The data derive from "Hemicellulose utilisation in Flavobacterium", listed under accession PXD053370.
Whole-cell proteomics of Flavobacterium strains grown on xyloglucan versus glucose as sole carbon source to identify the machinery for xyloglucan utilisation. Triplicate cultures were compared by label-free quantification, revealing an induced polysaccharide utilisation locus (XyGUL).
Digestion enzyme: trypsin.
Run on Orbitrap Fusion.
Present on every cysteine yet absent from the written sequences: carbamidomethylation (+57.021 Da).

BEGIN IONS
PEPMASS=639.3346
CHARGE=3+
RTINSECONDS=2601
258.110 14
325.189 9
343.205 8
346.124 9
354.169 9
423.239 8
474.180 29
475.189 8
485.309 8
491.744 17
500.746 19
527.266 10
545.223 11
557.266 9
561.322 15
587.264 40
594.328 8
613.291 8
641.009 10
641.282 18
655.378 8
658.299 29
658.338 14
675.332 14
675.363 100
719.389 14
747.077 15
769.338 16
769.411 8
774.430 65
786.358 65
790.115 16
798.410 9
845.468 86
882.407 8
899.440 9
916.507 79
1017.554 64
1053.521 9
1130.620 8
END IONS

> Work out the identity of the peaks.
| m/z | ion |
|---|---|
| 346.124 | b3 |
| 423.239 | y8^2 |
| 474.180 | b4 |
| 561.322 | y5 |
| 587.264 | b5 |
| 641.282 | b6-17 |
| 658.299 | b6 |
| 658.338 | y6-17 |
| 675.363 | y6 |
| 769.338 | b7-17 |
| 774.430 | y7 |
| 786.358 | b7 |
| 845.468 | y8 |
| 882.407 | b8-17 |
| 899.440 | b8 |
| 916.507 | y9 |
| 1017.554 | y10 |
| 1053.521 | b10-18 |
| 1130.620 | y11 |

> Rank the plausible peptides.
TDEQLAQITAAVNELTAK
Reliability: almost certain
Not ruled out: none

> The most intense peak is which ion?
m/z 675.363 is labelled y6, which refers to the last 6 residues (NELTAK), charge 1+.

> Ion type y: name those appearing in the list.
y5, y6, y7, y8, y9, y10 and y11.